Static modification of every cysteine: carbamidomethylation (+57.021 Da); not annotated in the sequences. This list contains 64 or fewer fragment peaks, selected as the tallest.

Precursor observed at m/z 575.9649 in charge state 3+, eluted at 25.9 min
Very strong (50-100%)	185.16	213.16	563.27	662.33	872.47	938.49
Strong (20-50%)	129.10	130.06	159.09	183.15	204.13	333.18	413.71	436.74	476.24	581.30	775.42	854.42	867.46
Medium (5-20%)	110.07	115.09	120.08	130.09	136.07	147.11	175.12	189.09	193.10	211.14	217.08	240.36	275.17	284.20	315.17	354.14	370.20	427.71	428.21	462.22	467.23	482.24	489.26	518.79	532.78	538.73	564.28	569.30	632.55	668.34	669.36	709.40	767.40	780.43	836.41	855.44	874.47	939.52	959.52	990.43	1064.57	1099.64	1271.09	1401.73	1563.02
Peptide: SEHKVWSPLVTEEGK
Confidence: confident, 99%
Explained intensity: 68% | Backbone bonds with an ion: 13 of 14 | Protein match: PDZ and LIM domain protein 1 (PDLIM1, O00151) | Residues: 84-98 | Taxon: Homo sapiens | Stretches of unproven order: S1-E2
Ions assigned:
mz,ion
110.07,immonium H
129.10,y1-H2O
130.09,y1-NH3
147.11,y1
159.09,immonium W
183.15,PL-CO internal
185.16,LV-CO internal
189.09,a2
204.13,y2
211.14,PL internal
213.16,LV internal
217.08,b2
315.17,y3-H2O
333.18,y3
354.14,b3
427.71,b7++
436.74,y8++
462.22,y4
467.23,b8-H2O++
476.24,b8++
482.24,b4
532.78,b9++
563.27,y5
564.28,b5-NH3
581.30,b5
662.33,y6
767.40,b6
775.42,y7
836.41,b7-H2O
854.42,b7
855.44,y8-NH3
872.47,y8
959.52,y9

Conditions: Material from Homo sapiens was analysed. The enzyme used for digestion was trypsin. For these spectra the fragmentation method was HCD.